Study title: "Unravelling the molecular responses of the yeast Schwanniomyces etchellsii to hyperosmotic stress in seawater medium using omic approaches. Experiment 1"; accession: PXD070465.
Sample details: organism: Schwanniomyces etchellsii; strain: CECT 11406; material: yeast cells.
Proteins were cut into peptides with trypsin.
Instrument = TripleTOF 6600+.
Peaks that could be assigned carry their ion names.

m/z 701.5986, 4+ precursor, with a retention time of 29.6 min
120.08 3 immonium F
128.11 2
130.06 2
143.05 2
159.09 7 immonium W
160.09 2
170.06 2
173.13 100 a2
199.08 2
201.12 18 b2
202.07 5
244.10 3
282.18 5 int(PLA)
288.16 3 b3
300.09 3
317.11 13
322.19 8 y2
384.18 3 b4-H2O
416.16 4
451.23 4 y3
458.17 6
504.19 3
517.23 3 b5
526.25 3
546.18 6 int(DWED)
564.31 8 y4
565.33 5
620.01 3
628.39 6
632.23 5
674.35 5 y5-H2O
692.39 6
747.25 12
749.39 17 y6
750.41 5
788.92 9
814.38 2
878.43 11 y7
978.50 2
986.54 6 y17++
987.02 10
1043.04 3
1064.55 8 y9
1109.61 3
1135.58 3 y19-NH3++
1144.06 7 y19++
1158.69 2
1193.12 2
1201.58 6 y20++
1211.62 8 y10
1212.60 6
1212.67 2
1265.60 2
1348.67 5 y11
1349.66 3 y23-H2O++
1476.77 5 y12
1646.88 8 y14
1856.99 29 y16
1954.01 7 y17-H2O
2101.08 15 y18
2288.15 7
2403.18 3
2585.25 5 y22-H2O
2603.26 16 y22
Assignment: SISNDWEDPLAVKHFSVEGQLEFR
Est. probability: 99%
Formula: C126H187N33O40
Explained intensity: 69%